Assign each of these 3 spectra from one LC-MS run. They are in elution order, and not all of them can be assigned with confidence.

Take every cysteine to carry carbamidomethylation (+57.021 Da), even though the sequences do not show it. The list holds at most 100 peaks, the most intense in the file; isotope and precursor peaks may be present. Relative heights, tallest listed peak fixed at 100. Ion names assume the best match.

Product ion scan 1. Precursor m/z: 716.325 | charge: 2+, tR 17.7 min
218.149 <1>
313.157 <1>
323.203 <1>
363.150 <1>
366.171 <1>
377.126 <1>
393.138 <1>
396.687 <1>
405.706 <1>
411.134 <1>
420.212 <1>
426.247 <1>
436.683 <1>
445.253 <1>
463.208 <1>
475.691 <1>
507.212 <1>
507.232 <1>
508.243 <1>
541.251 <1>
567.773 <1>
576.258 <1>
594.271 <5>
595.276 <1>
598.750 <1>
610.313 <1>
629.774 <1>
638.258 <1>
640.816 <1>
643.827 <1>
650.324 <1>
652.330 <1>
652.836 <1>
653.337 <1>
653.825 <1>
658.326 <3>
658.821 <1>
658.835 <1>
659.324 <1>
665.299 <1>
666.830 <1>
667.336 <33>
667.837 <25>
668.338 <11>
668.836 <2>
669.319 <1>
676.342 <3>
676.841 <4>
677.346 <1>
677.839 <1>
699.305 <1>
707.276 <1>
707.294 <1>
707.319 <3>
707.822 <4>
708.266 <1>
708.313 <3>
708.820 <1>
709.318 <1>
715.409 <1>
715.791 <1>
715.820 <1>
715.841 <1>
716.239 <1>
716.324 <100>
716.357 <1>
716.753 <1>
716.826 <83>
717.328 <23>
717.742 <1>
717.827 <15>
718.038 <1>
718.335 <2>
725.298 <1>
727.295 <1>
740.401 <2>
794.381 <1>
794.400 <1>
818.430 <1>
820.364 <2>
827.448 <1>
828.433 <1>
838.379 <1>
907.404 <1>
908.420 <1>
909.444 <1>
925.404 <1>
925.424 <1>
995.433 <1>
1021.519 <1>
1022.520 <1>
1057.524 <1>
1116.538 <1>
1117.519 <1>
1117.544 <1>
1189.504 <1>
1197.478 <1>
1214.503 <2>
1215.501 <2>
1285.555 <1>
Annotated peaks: 218.149 -> y2 +AK | 420.212 -> y4 +SD | 507.232 -> y5 +S | 594.271 -> y6 +S | 794.381 -> y8 +SI | 908.420 -> y9 +N | 1021.519 -> y10 +L | 411.134 -> b3 +RSS[Phospho] | 638.258 -> b5 +LN | 725.298 -> b6 +S | 363.150 -> b6^2 | 838.379 -> b7 +I | 925.424 -> b8 +S | 463.208 -> b8^2 | 1214.503 -> b11 +SSD | 1285.555 -> b12 +A | 576.258 -> y6-18 | 629.774 -> y12-17^2 | 313.157 -> b3-98 | 426.247 -> b4-98 | 707.294 -> b6-18 | 708.266 -> b6-17 | 740.401 -> b7-98 | 820.364 -> b7-18 | 827.448 -> b8-98 | 907.404 -> b8-18 | 995.433 -> b9-17 | 1116.538 -> b11-98 | 1197.478 -> b11-17 | 598.750 -> b11-18^2 | 667.336 -> precursor-98^2 | 707.319 -> precursor-18^2 | 707.822 -> precursor-17^2 | 716.324 -> precursor^2 | 377.126 -> internal SSSD | 595.276 -> y6+i | 667.837 -> precursor-98^2+i | 668.338 -> precursor-98^2+2i | 668.836 -> precursor-98^2+3i | 716.826 -> precursor^2+i | 717.328 -> precursor^2+2i | 717.827 -> precursor^2+3i | 1022.520 -> y10+i | 1117.544 -> b11-98+i | 1215.501 -> b11+i
Assignment: RSS[Phospho]LNSISSSDAK - 60%; else RS[Phospho]SLNSISSSDAK - 40%
The site of the modification is ambiguous.

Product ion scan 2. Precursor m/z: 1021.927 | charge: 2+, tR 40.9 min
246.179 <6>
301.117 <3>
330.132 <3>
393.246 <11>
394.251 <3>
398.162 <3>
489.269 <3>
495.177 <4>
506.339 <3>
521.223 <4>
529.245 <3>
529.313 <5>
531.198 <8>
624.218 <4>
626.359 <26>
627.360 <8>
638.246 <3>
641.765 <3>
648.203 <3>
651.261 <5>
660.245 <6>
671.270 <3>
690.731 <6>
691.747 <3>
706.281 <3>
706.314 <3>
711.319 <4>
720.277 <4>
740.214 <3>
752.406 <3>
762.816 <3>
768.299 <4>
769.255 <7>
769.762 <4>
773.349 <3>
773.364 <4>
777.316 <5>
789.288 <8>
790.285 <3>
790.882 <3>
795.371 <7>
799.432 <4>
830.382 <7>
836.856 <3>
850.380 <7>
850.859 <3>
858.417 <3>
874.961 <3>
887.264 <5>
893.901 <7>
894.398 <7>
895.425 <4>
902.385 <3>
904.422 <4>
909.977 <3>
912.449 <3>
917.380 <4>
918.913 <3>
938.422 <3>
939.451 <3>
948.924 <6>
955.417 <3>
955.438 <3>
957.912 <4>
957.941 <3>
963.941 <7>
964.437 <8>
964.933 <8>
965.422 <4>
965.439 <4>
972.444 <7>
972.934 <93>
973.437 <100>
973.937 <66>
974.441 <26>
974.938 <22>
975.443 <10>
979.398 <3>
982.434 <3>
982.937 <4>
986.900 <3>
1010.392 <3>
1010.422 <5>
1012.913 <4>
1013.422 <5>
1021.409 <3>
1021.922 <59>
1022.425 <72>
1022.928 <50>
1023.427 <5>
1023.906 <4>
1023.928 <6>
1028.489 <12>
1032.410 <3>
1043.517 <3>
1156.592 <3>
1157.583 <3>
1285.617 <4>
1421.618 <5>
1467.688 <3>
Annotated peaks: 246.179 -> y2 +VK | 393.246 -> y3 +F | 506.339 -> y4 +I | 1028.489 -> y8 | 1156.592 -> y9 +K | 1285.617 -> y10 +E | 887.264 -> b8 | 769.255 -> b13^2 | 893.901 -> y15-98^2 | 531.198 -> b6-98 | 660.245 -> b7-98 | 740.214 -> b7-18 | 789.288 -> b8-98 | 917.380 -> b9-98 | 1032.410 -> b10-98 | 720.277 -> b13-98^2 | 972.934 -> precursor-98^2 | 1012.913 -> precursor-18^2 | 1013.422 -> precursor-17^2 | 1021.922 -> precursor^2 | 489.269 -> internal EIFV | 521.223 -> internal DYEI | 394.251 -> y3+i | 769.762 -> b13^2+i | 790.285 -> b8-98+i | 894.398 -> y15-98^2+i | 973.437 -> precursor-98^2+i | 973.937 -> precursor-98^2+2i | 974.441 -> precursor-98^2+3i | 1022.425 -> precursor^2+i | 1022.928 -> precursor^2+2i | 1023.427 -> precursor^2+3i
Assignment: ASESSS[Phospho]EEKDDYEIFVK - 45%; else ASES[Phospho]SSEEKDDYEIFVK - 25%; else ASESS[Phospho]SEEKDDYEIFVK - 20%
The site of the modification is ambiguous.

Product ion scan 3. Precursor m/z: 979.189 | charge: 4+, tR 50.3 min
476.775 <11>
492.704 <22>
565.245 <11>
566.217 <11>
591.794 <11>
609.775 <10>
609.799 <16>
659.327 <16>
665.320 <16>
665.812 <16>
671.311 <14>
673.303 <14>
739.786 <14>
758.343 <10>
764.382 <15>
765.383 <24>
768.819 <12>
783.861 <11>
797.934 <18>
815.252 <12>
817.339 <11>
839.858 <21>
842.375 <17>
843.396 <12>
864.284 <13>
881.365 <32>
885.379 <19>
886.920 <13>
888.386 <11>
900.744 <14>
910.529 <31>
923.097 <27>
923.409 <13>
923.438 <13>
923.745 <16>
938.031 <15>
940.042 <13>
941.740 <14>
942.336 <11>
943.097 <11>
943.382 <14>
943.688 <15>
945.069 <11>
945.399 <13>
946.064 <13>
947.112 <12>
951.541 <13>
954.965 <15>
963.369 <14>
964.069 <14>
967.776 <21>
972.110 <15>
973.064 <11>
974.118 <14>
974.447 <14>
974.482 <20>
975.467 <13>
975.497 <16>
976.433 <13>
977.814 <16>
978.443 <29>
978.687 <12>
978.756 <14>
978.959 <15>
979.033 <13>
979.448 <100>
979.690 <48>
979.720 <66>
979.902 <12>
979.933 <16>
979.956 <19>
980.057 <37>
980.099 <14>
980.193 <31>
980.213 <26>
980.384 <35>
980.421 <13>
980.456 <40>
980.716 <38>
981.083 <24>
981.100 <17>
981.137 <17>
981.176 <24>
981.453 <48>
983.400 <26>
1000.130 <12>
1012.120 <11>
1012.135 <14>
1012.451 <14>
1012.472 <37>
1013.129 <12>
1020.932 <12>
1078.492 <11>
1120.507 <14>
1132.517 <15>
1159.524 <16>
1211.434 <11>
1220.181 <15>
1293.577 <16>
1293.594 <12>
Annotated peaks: 881.365 -> y7 | 565.245 -> y9^2 +FT | 671.311 -> b12^2 | 1078.492 -> y20-17^2
Assignment: TQGTSLRS[Phospho]PVSFSPTDHSLSTSSGSSIFTPEYDDSR - 40%; else T[Phospho]QGTSLRSPVSFSPTDHSLSTSSGSSIFTPEYDDSR - 5%; else TQGTS[Phospho]LRSPVSFSPTDHSLSTSSGSSIFTPEYDDSR - 5%
The site of the modification is ambiguous.

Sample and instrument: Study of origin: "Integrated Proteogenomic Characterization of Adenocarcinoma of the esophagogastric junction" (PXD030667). Species of origin: Homo sapiens. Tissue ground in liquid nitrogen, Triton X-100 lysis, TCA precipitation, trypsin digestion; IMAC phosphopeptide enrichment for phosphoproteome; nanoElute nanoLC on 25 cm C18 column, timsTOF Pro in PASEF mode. The proteins had been digested by trypsin.